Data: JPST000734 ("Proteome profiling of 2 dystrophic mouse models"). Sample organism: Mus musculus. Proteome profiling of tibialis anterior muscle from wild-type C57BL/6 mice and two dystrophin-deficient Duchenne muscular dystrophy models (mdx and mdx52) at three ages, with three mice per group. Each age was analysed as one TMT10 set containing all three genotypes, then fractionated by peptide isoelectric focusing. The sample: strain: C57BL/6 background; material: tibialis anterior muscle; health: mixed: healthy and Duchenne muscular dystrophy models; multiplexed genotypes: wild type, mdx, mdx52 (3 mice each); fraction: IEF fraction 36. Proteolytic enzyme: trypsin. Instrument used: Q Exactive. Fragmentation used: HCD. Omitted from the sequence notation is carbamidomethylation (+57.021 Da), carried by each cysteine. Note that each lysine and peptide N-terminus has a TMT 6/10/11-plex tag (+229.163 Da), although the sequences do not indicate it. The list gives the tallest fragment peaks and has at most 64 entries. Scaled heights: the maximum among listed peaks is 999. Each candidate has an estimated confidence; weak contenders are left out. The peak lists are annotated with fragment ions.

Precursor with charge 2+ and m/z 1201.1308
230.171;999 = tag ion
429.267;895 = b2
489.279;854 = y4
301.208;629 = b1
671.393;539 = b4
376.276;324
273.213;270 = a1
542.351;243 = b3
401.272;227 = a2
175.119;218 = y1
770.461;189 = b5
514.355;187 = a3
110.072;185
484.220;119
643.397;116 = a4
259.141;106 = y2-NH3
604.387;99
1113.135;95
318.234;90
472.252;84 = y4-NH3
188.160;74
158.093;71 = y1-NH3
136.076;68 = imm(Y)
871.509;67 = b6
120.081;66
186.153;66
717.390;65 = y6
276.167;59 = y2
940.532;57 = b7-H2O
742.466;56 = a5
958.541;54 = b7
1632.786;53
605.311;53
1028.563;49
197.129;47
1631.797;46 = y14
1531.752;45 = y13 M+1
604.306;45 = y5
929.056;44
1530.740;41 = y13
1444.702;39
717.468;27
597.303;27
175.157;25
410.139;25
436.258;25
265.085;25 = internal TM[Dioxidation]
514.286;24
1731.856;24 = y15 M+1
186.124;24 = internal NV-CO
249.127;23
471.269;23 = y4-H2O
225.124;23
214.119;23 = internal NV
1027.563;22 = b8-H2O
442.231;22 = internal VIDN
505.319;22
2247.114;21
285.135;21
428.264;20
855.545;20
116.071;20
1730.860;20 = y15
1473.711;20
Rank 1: AQIEVTSSYTM[Dioxidation]LVIDNVTR
Probability correct: 90%
Alternatives: nothing close
PTMs: dioxidation on M11
Molecular formula: C100[13C]4H174N25[15N]O36S
Theoretical neutral mass: 2400.2409 Da
Matched intensity: 79%
Backbone bonds with an ion: 12 of 18
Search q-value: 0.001
From protein: Titin (Ttn, A2ASS6)
Observed mass: 2400.247 Da
Order not fixed by the main ion series: S8-V13, N16-V17